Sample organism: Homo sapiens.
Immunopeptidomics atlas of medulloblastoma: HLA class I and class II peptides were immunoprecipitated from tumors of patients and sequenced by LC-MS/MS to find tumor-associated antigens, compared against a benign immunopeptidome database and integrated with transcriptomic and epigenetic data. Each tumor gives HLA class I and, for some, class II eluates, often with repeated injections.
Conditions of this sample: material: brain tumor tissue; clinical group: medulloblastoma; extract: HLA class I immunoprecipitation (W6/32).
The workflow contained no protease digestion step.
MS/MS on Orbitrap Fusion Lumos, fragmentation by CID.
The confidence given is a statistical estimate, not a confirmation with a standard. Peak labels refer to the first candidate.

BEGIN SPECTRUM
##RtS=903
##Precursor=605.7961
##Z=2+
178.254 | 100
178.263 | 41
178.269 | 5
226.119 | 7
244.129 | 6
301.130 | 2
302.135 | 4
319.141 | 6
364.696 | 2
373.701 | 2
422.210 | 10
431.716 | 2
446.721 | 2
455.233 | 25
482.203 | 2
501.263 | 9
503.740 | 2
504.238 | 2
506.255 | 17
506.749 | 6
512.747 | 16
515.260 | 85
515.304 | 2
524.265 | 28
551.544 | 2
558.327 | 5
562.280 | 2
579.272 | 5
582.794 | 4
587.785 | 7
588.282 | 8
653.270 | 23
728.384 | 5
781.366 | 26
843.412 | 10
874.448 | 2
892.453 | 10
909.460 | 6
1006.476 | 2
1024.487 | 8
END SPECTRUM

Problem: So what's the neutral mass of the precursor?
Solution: The value is 1209.578 Da, the product of (m/z − 1.00728) and 2.

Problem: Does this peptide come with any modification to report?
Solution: No, none to report.

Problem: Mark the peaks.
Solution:
244.129: DK internal
301.130: y(2)-H2O
302.135: b(3)
319.141: y(2)
455.233: y(7)^2
482.203: y(3)
503.740: y(8)-H2O^2
504.238: y(8)-NH3^2
506.255: b(9)-H2O^2
506.749: b(9)-NH3^2
512.747: y(8)^2
515.260: b(9)^2
558.327: b(5)
562.280: y(9)^2
653.270: y(5)
781.366: y(6)
874.448: b(8)-H2O
892.453: b(8)
909.460: y(7)
1006.476: y(8)-H2O
1024.487: y(8)

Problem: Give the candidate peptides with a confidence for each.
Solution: SVDKKGNYHY [99%]

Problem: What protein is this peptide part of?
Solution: Chromodomain-helicase-DNA-binding protein 3 (CHD3, Q12873), residues 640 to 649.